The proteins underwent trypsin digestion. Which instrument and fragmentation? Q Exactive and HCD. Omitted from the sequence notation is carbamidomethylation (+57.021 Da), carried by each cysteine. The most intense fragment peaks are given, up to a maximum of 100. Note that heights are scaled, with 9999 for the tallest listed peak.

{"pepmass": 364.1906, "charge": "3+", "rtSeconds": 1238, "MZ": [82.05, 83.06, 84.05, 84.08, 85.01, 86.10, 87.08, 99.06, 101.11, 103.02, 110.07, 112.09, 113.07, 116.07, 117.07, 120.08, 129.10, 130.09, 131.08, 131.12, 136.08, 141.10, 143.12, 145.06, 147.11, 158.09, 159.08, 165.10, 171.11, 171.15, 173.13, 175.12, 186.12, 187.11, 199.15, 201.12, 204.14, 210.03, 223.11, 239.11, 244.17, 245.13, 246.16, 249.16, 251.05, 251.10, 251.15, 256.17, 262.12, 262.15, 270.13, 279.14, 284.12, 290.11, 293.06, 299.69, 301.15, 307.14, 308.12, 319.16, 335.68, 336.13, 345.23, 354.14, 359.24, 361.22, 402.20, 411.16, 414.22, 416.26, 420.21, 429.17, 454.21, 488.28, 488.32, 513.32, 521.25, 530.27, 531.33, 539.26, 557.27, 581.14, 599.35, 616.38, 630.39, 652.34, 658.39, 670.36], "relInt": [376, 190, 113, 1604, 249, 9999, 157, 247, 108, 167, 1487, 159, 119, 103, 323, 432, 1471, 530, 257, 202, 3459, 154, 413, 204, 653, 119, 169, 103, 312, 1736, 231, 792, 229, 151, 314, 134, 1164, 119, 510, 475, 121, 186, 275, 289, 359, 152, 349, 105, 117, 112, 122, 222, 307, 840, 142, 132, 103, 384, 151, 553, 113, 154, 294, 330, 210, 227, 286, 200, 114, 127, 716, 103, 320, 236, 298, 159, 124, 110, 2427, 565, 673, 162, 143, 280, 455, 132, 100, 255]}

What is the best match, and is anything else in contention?
IGSYIHTN(+0.98)GK (prob. 99%)

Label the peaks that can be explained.
immonium L/I 86.10
immonium Y 136.08
immonium K-NH3 84.08
immonium H 110.07
y1-H2O 129.10
y2 204.14
internal GSY-H2O 290.11
y4 420.21
y5 557.27
y1 147.11
y5-H2O 539.26
y3 319.16
y1-NH3 130.09
internal SY-CO 223.11
internal HT 239.11
a2 143.12
internal IH 251.15
internal HTN(+0.98) 354.14
internal GS-CO 117.07
b2 171.11
y4-H2O 402.20
y6 670.36
y2-H2O 186.12
y5++ 279.14
internal GS 145.06
internal HTN(+0.98)G 411.16
internal HTN(+0.98)-H2O 336.13
internal SY 251.10
y2-NH3 187.11
internal GSY 308.12
y6-H2O 652.34
y5-H2O++ 270.13
internal YIH 414.22
y6++ 335.68
immonium K 101.11
y3-H2O 301.15

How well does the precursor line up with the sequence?
The m/z calculates to 364.1891, so the error is +4.1 ppm.